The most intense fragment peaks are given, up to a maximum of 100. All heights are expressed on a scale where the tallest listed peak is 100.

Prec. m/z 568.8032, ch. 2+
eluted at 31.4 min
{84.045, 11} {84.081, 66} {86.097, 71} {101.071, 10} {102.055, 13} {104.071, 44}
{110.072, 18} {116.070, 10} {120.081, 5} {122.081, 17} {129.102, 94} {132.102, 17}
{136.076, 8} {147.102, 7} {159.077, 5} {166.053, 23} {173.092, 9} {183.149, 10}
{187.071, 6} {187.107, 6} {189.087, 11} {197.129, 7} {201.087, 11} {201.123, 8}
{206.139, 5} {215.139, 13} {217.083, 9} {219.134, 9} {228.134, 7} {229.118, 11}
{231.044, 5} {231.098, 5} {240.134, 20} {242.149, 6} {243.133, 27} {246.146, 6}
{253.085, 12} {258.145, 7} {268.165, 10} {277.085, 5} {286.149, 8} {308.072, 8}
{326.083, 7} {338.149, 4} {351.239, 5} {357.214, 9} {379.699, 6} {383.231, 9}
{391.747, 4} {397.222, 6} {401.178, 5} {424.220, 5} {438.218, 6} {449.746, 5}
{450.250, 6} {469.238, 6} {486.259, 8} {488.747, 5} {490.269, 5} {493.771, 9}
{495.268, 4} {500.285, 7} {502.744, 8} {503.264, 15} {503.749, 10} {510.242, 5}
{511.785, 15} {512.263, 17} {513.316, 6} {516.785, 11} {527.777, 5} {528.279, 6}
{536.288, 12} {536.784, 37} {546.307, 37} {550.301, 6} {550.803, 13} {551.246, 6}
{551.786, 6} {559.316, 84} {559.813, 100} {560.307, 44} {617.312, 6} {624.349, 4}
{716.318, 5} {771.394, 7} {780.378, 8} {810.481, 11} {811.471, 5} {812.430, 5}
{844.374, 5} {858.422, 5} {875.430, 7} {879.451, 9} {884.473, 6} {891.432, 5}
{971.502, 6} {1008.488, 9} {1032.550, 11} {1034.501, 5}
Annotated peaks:
86.097: imm L/I
84.081: imm K-NH3
240.134: b2-H2O
102.055: imm E
84.045: imm E-H2O
879.451: y7
1008.488: y8
357.214: b3
780.378: y6
486.259: b4
771.394: b6
258.145: b2
469.238: b4-NH3
971.502: b8
884.473: b7
120.081: imm F
624.349: b5-H2O
Peptide: KEVEREISF (confidence 90%)
Modified residues: none; Calculated mass: 1135.5873 Da; Precursor error: +4.0 ppm; Intensity explained: 20%; Cleavages seen: 7 of 8

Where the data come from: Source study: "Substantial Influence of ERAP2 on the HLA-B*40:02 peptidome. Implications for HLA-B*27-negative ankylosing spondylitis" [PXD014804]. Source organism: Homo sapiens. Recorded for this sample: strain: HMy2.C1R transfected with HLA-B*40:02; material: B lymphoblastoid cells; extract: HLA class I-bound peptides (W6/32 immunoaffinity, acid elution). Peptides analyzed as is, no protease digest. Which instrument and fragmentation? Q Exactive and HCD.